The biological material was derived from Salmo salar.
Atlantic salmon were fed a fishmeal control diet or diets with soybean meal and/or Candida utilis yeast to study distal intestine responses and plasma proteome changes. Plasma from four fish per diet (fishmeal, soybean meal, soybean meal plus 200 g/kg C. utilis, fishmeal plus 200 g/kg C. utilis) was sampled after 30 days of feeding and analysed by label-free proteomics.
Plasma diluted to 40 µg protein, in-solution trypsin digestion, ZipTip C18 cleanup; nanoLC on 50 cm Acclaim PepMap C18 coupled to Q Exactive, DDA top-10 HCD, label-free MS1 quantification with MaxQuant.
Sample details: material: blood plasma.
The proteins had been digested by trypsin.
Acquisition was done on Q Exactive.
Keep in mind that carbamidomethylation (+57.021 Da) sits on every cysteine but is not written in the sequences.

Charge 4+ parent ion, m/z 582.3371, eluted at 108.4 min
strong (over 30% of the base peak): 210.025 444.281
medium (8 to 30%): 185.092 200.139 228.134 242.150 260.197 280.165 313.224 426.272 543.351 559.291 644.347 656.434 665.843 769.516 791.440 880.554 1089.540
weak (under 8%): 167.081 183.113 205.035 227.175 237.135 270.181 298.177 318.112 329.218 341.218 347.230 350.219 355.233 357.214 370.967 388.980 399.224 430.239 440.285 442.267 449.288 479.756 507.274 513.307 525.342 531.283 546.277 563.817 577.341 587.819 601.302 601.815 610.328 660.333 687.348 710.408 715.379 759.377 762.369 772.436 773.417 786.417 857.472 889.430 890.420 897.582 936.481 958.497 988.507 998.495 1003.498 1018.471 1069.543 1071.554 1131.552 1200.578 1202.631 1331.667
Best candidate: AKIEAMKDAMLQVQLLVPSIK, near certain, 99%
Modifications: none
Theoretical neutral mass: 2325.3164 Da
Bond coverage: 17 of 20
Order not fixed by the main ion series: A1-K2, D8-A9, I20-K21
Peak identities:
167.081: internal PS-H2O
183.113: b2-NH3
185.092: internal PS
200.139: b2
227.175: internal LL
228.134: internal QV
242.150: internal LQ
260.197: y2
280.165: internal PSI-H2O
298.177: internal PSI
313.224: b3
318.112: internal DAM
329.218: y3-H2O
341.218: internal LQV
347.230: y3
355.233: internal QLL
426.272: y4-H2O
440.285: y8-H2O^2+
442.267: b4
444.281: y4
449.288: y8^2+
479.756: b9^2+
513.307: b5
525.342: y5-H2O
543.351: y5
601.815: b11^2+
644.347: b6
656.434: y6
665.843: b12^2+
715.379: b13^2+
769.516: y7
772.436: b7
880.554: y8-NH3
897.582: y8
958.497: b9
1089.540: b10
1202.631: b11